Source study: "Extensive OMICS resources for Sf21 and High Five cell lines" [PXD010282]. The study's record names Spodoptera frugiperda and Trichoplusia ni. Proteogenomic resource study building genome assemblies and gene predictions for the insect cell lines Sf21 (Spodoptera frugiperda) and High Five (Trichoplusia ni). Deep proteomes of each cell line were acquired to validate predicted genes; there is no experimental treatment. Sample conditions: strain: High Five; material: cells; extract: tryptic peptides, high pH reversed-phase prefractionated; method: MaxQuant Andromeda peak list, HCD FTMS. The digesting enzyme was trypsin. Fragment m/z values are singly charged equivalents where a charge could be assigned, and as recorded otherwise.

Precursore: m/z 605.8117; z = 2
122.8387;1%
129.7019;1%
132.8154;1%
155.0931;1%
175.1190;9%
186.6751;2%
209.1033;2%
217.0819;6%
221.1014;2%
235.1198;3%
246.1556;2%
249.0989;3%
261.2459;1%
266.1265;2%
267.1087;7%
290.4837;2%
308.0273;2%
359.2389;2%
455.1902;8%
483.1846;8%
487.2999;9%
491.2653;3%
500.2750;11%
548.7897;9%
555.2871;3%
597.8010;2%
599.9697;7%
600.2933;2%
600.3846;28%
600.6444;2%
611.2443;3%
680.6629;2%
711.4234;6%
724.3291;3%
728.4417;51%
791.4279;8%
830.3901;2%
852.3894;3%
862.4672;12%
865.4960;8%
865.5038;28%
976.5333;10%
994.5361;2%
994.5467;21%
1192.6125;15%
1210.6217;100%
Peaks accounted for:
175.12 → y1
217.08 → b2
246.16 → y2
249.10 → internal-EH-18
266.13 → internal-HQ
267.11 → internal-EH
359.24 → y3
455.19 → a4
483.18 → b4
487.30 → y4
555.29 → y9^2+
600.38 → y5
611.24 → b5
711.42 → y6-17
724.33 → b6
728.44 → y6
852.39 → b7
865.50 → y7
976.53 → y8-18
994.55 → y8
1210.62 → precursor
Ranking: {"TDEHQLQLAR": 0.99}
Molecular formula: C50H83N17O18
Calculated monoisotopic mass: 1209.6102 Da
Precursor mass error: -1.1 ppm
Intensity explained: 76%
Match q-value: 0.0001
Observed mass: 1209.609 Da
Stretches of unproven order: none